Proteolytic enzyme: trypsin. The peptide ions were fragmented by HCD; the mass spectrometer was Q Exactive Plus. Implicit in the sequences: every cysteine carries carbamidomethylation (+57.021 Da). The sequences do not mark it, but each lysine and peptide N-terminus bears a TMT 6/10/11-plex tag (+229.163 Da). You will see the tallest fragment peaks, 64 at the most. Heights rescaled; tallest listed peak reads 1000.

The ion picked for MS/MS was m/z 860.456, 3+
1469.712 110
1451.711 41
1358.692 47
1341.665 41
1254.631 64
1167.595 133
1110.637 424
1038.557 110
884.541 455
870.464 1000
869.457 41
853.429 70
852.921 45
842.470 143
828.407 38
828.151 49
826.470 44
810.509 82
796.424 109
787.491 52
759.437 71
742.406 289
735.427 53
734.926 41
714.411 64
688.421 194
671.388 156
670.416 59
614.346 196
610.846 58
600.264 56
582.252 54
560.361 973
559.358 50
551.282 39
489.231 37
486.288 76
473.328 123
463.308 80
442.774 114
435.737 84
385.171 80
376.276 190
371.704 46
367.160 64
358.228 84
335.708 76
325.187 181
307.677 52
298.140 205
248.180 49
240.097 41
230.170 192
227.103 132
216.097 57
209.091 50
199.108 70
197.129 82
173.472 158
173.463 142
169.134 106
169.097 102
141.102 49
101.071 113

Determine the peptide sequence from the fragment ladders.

A precursor at m/z 860.456 with charge 3+ means a neutral mass of 2578.346 Da.

Here is the y series, read from the C-terminus and starting from water plus a proton (19.018):
y1 376.276: +357.258 = K(+229.16)
y2 463.308: +87.032 = S
y3 560.361: +97.053 = P
y4 688.421: +128.060 = Q
y5 787.491: +99.070 = V
y6 884.541: +97.050 = P
y8 1110.637: +226.096 = a gap consistent with E + P
What is left from the last y ion to MH+: 1468.72 = a stretch that the mass alone does not identify

b series | from N-terminus | start H+ (1.007):
b1 358.228: +357.221 = Q with the terminal +229.16
b2 486.288: +128.060 = Q
b3 614.346: +128.058 = Q
b4 742.406: +128.060 = Q
b5 870.464: +128.058 = Q
b7 1038.557: +168.093 = a gap consistent with A + P
b8 1167.595: +129.038 = E
b9 1254.631: +87.036 = S
b10 1341.665: +87.034 = S
b11 1469.712: +128.047 = Q

Sequence with mass gaps: QQQQQ[168.093]ESSQ[226.096]PVQPSK.

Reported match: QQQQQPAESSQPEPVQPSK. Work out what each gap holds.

168.093: PA, 168.090 by calculation
226.096: PE, 226.095 by calculation
The whole peptide comes to 2578.339 Da, against 2578.346 measured.

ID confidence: secure
Peak annotations:
* 101.071 = imm Q
* 141.102 = int(PA-CO)
* 169.097 = int(PA)
* 169.134 = int(PV-CO)
* 197.129 = int(PV)
* 199.108 = int(PE-CO)
* 209.091 = int(PE-H2O)
* 216.097 = int(SQ)
* 227.103 = int(PE)
* 230.170 = tag ion
* 298.140 = int(PAE)
* 325.187 = int(PVQ)
* 335.708 = y4-H2O++
* 358.228 = b1
* 376.276 = y1
* 385.171 = int(PAES)
* 442.774 = y6++
* 463.308 = y2
* 486.288 = b2
* 551.282 = int(PEPVQ)
* 560.361 = y3
* 600.264 = int(PAESSQ)
* 610.846 = y9-H2O++
* 614.346 = b3
* 670.416 = y4-H2O
* 671.388 = y4-NH3
* 688.421 = y4
* 714.411 = a4
* 742.406 = b4
* 787.491 = y5
* 842.470 = a5
* 870.464 = b5
* 884.541 = y6
* 1038.557 = b7
* 1110.637 = y8
* 1167.595 = b8
* 1254.631 = b9
* 1341.665 = b10
* 1451.711 = b11-H2O
* 1469.712 = b11